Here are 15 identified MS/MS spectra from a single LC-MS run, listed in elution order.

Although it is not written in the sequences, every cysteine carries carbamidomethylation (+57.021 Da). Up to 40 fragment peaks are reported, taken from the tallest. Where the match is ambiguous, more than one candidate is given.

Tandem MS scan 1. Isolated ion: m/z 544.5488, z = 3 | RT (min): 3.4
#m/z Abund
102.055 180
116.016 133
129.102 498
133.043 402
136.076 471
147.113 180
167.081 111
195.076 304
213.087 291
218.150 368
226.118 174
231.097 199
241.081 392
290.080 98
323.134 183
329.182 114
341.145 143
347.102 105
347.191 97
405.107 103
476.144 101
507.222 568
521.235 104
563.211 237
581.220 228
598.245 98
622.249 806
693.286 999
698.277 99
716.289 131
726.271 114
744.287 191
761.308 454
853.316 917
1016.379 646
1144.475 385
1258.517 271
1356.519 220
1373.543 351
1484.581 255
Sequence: EEDNKYCADCEAK (prob. 99%)
Peak identities: 147.11 (y1 +K); 218.15 (y2 +A); 347.19 (y3 +E); 507.22 (y4 +C); 622.25 (y5 +D); 693.29 (y6 +A); 853.32 (y7 +C); 1016.38 (y8 +Y); 1144.48 (y9 +K); 1258.52 (y10 +N); 1373.54 (y11 +D); 563.21 (b9++); 129.10 (y1-H2O); 329.18 (y3-H2O); 1356.52 (y11-NH3); 1484.58 (y12-H2O); 241.08 (b2-H2O); 598.25 (b5-H2O); 761.31 (b6-H2O); 102.06 (a1); 231.10 (a2); 290.08 (internal CE); 347.10 (internal CAD); 405.11 (internal DCE); 476.14 (internal ADCE); 521.24 (internal DNKY); 133.04 (C(cam) immonium); 136.08 (Y immonium)

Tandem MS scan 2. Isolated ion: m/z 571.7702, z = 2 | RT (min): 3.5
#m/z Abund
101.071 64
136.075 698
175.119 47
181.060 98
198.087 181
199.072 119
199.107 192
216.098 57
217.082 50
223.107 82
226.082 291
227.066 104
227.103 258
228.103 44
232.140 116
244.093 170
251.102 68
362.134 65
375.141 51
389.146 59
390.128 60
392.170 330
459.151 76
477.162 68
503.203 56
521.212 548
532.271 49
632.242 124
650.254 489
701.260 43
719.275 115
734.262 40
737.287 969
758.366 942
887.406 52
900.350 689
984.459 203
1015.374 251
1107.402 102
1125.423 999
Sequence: ASPEPEGEAAGK (prob. 90%)
Peak identities: 532.27 (y6); 758.37 (y8 +PE); 887.41 (y9 +E); 984.46 (y10 +P)
Likely also present: QDYSEECGR/2 at m/z 572.22, with 175.12 (y1); 232.14 (y2); 244.09 (b2); 392.17 (y3); 521.21 (y4); 650.25 (y5); 737.29 (y6); 900.35 (y7); 1015.37 (y8)

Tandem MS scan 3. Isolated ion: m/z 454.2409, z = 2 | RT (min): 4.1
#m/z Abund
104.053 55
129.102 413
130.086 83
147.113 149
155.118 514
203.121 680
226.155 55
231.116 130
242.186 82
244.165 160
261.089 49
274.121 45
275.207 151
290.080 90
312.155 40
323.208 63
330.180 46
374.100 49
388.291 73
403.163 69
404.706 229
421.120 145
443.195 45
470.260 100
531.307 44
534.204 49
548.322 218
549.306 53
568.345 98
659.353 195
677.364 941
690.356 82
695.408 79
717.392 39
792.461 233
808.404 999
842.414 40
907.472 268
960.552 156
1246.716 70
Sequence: VMECLKK (prob. 99%)
Peak identities: 147.11 (y1 +K); 275.21 (y2 +K); 388.29 (y3 +L); 548.32 (y4 +C); 677.36 (y5 +E); 808.40 (y6 +M); 404.71 (y6++); 231.12 (b2 +VM); 129.10 (y1-H2O); 130.09 (y1-NH3); 659.35 (y5-H2O); 330.18 (y5-H2O++); 203.12 (a2); 907.47 (precursor); 242.19 (internal LK); 261.09 (internal ME); 274.12 (internal CL); 290.08 (internal EC); 403.16 (internal ECL); 421.12 (internal MEC); 534.20 (internal MECL); 104.05 (M immonium)

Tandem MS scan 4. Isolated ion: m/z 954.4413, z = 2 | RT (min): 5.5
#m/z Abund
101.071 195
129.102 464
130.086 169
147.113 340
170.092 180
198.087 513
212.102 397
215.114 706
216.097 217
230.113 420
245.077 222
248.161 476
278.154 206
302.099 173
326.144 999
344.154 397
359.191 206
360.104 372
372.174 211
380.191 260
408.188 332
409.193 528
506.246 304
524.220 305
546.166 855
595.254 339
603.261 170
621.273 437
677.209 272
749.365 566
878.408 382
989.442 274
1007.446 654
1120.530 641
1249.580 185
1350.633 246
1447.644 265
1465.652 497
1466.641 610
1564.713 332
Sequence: GGTQVDTEIEEKDEETK (prob. 99%)
Peak identities: 147.11 (y1 +K); 248.16 (y2 +T); 506.25 (y4 +EE); 621.27 (y5 +D); 749.37 (y6 +K); 878.41 (y7 +E); 1007.45 (y8 +E); 1120.53 (y9 +I); 1249.58 (y10 +E); 1350.63 (y11 +T); 1465.65 (y12 +D); 1564.71 (y13 +V); 216.10 (b3 +GGT); 344.15 (b4 +Q); 129.10 (y1-H2O); 130.09 (y1-NH3); 359.19 (y3-H2O); 603.26 (y5-H2O); 989.44 (y8-H2O); 1447.64 (y12-H2O); 198.09 (b3-H2O); 326.14 (b4-H2O); 212.10 (internal TQ-H2O); 230.11 (internal TQ); 245.08 (internal DE); 372.17 (internal EIE); 101.07 (Q immonium)

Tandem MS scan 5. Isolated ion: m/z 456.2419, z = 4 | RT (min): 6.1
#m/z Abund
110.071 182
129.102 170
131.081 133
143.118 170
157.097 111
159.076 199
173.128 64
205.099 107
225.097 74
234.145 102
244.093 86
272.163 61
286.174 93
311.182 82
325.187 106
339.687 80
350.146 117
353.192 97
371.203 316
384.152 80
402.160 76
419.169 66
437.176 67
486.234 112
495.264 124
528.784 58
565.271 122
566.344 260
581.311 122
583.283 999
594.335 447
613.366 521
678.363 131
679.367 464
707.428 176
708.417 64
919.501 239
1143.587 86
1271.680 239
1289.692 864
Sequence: TGSSSLPGRPSVIPDHSK (prob. 90%)
Peak identities: 234.15 (y2 +SK); 371.20 (y3 +H); 486.23 (y4 +D); 583.28 (y5 +P); 1289.69 (y12); 159.08 (b2 +TG); 129.10 (y1-H2O); 353.19 (y3-H2O); 565.27 (y5-H2O); 1271.68 (y12-H2O); 402.16 (b5-H2O); 131.08 (a2); 225.10 (internal HS); 311.18 (internal PGR); 350.15 (internal PDH); 437.18 (internal PDHS); 495.26 (internal PGRPS); 594.34 (internal PGRPSV); 110.07 (H immonium)

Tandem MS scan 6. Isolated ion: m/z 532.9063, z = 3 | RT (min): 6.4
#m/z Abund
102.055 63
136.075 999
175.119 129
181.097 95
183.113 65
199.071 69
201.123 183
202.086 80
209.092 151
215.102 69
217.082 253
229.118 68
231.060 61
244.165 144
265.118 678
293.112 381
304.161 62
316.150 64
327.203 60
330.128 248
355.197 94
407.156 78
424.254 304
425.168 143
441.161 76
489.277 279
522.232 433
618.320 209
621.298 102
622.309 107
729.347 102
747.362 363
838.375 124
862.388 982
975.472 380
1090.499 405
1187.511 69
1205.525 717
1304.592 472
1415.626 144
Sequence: YEVDDIDEEGKER (prob. 99%)
Peak identities: 175.12 (y1 +R); 304.16 (y2 +E); 489.28 (y4 +GK); 618.32 (y5 +E); 747.36 (y6 +E); 862.39 (y7 +D); 975.47 (y8 +I); 1090.50 (y9 +D); 1205.53 (y10 +D); 1304.59 (y11 +V); 293.11 (b2 +YE); 729.35 (y6-H2O); 1187.51 (y10-H2O); 1415.63 (y12-H2O); 265.12 (a2); 201.12 (internal EV-CO); 215.10 (internal VD); 229.12 (internal EV); 231.06 (internal DD); 330.13 (internal VDD); 102.06 (E immonium); 136.08 (Y immonium)

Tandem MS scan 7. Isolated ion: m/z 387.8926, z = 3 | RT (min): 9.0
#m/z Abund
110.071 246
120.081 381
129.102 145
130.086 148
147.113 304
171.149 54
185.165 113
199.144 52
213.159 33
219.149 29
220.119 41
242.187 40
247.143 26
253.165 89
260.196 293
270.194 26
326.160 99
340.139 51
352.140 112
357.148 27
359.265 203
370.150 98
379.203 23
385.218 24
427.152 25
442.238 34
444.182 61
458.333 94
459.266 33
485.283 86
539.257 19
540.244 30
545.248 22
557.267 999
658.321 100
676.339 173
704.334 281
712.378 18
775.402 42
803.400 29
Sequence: IRDGDFVVLK (prob. 99%)
Peak identities: 147.11 (y1 +K); 260.20 (y2 +L); 359.27 (y3 +V); 458.33 (y4 +V); 270.19 (b2 +IR); 385.22 (b3 +D); 442.24 (b4 +G); 557.27 (b5 +D); 704.33 (b6 +F); 803.40 (b7 +V); 129.10 (y1-H2O); 130.09 (y1-NH3); 242.19 (y2-H2O); 253.17 (b2-NH3); 539.26 (b5-H2O); 540.24 (b5-NH3); 676.34 (a6); 171.15 (internal VV-CO); 185.17 (internal VL-CO); 199.14 (internal VV); 213.16 (internal VL); 219.15 (internal FV-CO); 247.14 (internal FV); 444.18 (internal RDGD); 120.08 (F immonium)

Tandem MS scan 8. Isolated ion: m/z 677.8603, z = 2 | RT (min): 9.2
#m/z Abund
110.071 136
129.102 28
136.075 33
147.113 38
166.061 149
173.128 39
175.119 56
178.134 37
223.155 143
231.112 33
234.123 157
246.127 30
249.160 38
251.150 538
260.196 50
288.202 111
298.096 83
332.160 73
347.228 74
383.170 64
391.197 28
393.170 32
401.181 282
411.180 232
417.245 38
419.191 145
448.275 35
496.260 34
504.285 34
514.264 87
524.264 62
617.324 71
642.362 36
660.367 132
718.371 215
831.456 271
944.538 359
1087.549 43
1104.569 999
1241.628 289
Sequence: LHCLLTAEELR (prob. 99%)
Peak identities: 175.12 (y1 +R); 288.20 (y2 +L); 417.25 (y3 +E); 617.32 (y5 +AE); 718.37 (y6 +T); 831.46 (y7 +L); 944.54 (y8 +L); 1104.57 (y9 +C); 1241.63 (y10 +H); 251.15 (b2 +LH); 411.18 (b3 +C); 524.26 (b4 +L); 1087.55 (y9-NH3); 393.17 (b3-H2O); 223.16 (a2); 298.10 (internal HC); 110.07 (H immonium)

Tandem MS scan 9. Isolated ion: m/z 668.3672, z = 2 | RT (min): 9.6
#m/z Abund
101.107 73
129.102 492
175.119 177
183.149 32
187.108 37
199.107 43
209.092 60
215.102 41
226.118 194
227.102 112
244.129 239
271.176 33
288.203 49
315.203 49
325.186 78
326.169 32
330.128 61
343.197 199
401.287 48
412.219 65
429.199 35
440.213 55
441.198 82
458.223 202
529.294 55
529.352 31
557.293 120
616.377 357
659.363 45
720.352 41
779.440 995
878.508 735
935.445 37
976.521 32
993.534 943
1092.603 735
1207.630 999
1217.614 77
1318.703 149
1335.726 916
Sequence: KDVDVYSQILR (prob. 99%)
Peak identities: 175.12 (y1 +R); 288.20 (y2 +L); 401.29 (y3 +I); 616.38 (y5 +SQ); 779.44 (y6 +Y); 878.51 (y7 +V); 993.53 (y8 +D); 1092.60 (y9 +V); 1207.63 (y10 +D); 244.13 (b2 +KD); 343.20 (b3 +V); 458.22 (b4 +D); 557.29 (b5 +V); 720.35 (b6 +Y); 935.45 (b8 +SQ); 271.18 (y2-NH3); 226.12 (b2-H2O); 227.10 (b2-NH3); 325.19 (b3-H2O); 326.17 (b3-NH3); 440.21 (b4-H2O); 441.20 (b4-NH3); 101.11 (a1); 315.20 (a3); 529.29 (a5); 659.36 (precursor-H2O++); 1335.73 (precursor); 187.11 (internal DV-CO); 215.10 (internal DV); 330.13 (internal DVD); 429.20 (internal DVDV)

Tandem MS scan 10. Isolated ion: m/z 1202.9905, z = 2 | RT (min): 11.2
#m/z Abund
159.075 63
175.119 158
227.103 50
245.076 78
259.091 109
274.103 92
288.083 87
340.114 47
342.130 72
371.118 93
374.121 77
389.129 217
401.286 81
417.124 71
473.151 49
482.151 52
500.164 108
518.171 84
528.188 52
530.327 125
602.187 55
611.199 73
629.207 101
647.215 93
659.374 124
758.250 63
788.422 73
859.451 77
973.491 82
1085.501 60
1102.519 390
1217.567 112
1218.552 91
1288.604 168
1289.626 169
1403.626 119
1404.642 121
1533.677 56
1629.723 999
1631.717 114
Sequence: TGDDEEEPEDADENAEEELLR (prob. 99%)
Peak identities: 175.12 (y1 +R); 401.29 (y3 +LL); 530.33 (y4 +E); 659.37 (y5 +E); 788.42 (y6 +E); 859.45 (y7 +A); 973.49 (y8 +N); 1102.52 (y9 +E); 1217.57 (y10 +D); 1288.60 (y11 +A); 1403.63 (y12 +D); 1629.72 (y14 +PE); 159.08 (b2 +TG); 274.10 (b3 +D); 389.13 (b4 +D); 518.17 (b5 +E); 647.22 (b6 +E); 1085.50 (y9-NH3); 371.12 (b4-H2O); 500.16 (b5-H2O); 629.21 (b6-H2O); 758.25 (b7-H2O); 227.10 (internal EP); 245.08 (internal DE); 259.09 (internal EE); 288.08 (internal GDD); 342.13 (internal PED); 374.12 (internal DEE); 417.12 (internal GDDE)

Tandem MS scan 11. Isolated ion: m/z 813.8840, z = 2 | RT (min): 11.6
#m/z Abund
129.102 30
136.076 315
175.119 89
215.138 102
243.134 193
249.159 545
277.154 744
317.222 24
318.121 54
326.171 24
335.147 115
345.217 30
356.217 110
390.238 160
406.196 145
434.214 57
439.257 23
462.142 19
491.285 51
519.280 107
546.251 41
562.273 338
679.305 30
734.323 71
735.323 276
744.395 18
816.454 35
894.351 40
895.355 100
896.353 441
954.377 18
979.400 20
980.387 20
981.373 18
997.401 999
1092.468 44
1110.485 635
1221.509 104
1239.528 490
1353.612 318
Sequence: LYLELTCGDQVCR (prob. 99%)
Peak identities: 175.12 (y1 +R); 335.15 (y2 +C); 434.21 (y3 +V); 562.27 (y4 +Q); 734.32 (y6 +GD); 894.35 (y7 +C); 277.15 (b2 +LY); 390.24 (b3 +L); 519.28 (b4 +E); 318.12 (y2-NH3); 249.16 (a2); 491.29 (a4); 356.22 (internal LEL); 406.20 (internal YLE); 136.08 (Y immonium)

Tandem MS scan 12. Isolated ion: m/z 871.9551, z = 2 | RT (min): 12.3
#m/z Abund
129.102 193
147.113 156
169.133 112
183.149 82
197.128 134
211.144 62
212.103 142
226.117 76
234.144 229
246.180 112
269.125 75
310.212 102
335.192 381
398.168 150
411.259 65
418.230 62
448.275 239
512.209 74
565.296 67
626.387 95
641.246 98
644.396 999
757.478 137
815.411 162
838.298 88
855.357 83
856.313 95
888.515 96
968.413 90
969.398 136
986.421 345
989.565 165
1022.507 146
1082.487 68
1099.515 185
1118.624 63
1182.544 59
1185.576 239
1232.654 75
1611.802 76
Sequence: IPNGENETMIPVLTSK (prob. 99%)
Peak identities: 147.11 (y1 +K); 234.14 (y2 +S); 335.19 (y3 +T); 448.28 (y4 +L); 644.40 (y6 +PV); 757.48 (y7 +I); 888.52 (y8 +M); 989.57 (y9 +T); 1232.65 (y11 +NE); 815.41 (y15++); 211.14 (b2 +IP); 986.42 (b9); 1099.52 (b10 +I); 129.10 (y1-H2O); 626.39 (y6-H2O); 1611.80 (y15-H2O); 968.41 (b9-H2O); 969.40 (b9-NH3); 1082.49 (b10-NH3); 183.15 (a2); 169.13 (internal PV-CO); 197.13 (internal PV); 212.10 (internal PN); 269.13 (internal PNG); 310.21 (internal IPV); 398.17 (internal PNGE); 411.26 (internal PVLT); 512.21 (internal PNGEN)

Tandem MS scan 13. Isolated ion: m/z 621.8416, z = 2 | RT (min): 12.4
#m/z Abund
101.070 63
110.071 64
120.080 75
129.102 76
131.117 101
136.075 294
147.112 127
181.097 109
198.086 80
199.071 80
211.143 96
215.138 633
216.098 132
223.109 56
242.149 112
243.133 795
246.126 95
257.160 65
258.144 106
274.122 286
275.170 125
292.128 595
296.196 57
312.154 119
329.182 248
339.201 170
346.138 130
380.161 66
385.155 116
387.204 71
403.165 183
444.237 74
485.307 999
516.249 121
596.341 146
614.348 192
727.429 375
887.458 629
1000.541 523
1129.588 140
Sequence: IEICLEPLQK (prob. 99%)
Peak identities: 147.11 (y1 +K); 275.17 (y2 +Q); 485.31 (y4 +PL); 614.35 (y5 +E); 727.43 (y6 +L); 887.46 (y7 +C); 444.24 (y7++); 1000.54 (y8 +I); 1129.59 (y9 +E); 243.13 (b2 +IE); 516.25 (b4 +IC); 129.10 (y1-H2O); 257.16 (y2-H2O); 258.14 (y2-NH3); 596.34 (y5-H2O); 215.14 (a2); 211.14 (internal PL); 242.15 (internal LQ); 246.13 (internal IC-CO); 274.12 (internal IC); 339.20 (internal PLQ); 385.16 (internal EIC-H2O); 387.20 (internal ICL); 403.17 (internal EIC); 101.07 (Q immonium)

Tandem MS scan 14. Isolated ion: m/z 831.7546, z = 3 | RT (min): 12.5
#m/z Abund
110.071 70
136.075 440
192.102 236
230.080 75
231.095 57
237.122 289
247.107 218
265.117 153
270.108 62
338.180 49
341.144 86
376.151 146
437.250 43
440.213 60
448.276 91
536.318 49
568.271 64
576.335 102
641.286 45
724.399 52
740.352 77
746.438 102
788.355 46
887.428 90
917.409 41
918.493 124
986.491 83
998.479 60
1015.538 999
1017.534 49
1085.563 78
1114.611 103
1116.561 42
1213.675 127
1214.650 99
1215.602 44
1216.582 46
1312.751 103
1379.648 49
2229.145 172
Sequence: YTEFDSTVTHVVVPGDAVQSTLK (prob. 90%)
Peak identities: 448.28 (y4); 576.34 (y5 +Q); 746.44 (y7 +AV); 918.49 (y9 +GD); 1015.54 (y10 +P); 1114.61 (y11 +V); 1213.68 (y12 +V); 1312.75 (y13 +V); 2229.15 (y21); 265.12 (b2 +YT); 1379.65 (b12); 247.11 (b2-H2O); 376.15 (b3-H2O); 237.12 (a2); 231.10 (internal TE); 270.11 (internal PGD); 338.18 (internal VTH); 341.14 (internal PGDA); 437.25 (internal VTHV); 440.21 (internal PGDAV); 568.27 (internal PGDAVQ); 110.07 (H immonium); 136.08 (Y immonium)

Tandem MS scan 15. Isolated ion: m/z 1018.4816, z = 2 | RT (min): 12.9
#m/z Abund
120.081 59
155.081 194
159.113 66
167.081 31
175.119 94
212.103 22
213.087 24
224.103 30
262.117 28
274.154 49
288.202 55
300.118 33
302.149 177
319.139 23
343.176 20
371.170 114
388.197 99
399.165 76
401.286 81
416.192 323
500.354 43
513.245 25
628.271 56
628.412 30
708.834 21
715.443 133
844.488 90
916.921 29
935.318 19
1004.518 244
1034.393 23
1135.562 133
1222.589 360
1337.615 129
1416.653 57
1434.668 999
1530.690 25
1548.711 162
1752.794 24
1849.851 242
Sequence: SVPGFNPDSMCESQVIIR (prob. 99%)
Peak identities: 175.12 (y1 +R); 288.20 (y2 +I); 401.29 (y3 +I); 500.35 (y4 +V); 628.41 (y5 +Q); 715.44 (y6 +S); 844.49 (y7 +E); 1004.52 (y8 +C); 1135.56 (y9 +M); 1222.59 (y10 +S); 1337.62 (y11 +D); 1434.67 (y12 +P); 1548.71 (y13 +N); 1752.79 (y15 +GF); 1849.85 (y16 +P); 1416.65 (y12-H2O); 708.83 (y12-H2O++); 1530.69 (y13-H2O); 916.92 (y16-NH3++); 159.11 (a2); 155.08 (internal PG); 212.10 (internal NP); 213.09 (internal PD); 262.12 (internal FN); 300.12 (internal PDS); 302.15 (internal PGF); 319.14 (internal GFN); 416.19 (internal PGFN); 513.25 (internal PGFNP); 628.27 (internal PGFNPD); 120.08 (F immonium)

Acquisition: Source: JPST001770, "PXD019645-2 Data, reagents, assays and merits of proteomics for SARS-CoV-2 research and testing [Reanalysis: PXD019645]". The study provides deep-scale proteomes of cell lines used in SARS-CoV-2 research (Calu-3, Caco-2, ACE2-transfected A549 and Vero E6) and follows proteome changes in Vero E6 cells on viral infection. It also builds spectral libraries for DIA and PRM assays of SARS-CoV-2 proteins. Protease: trypsin. Acquisition was done on Orbitrap Fusion Lumos.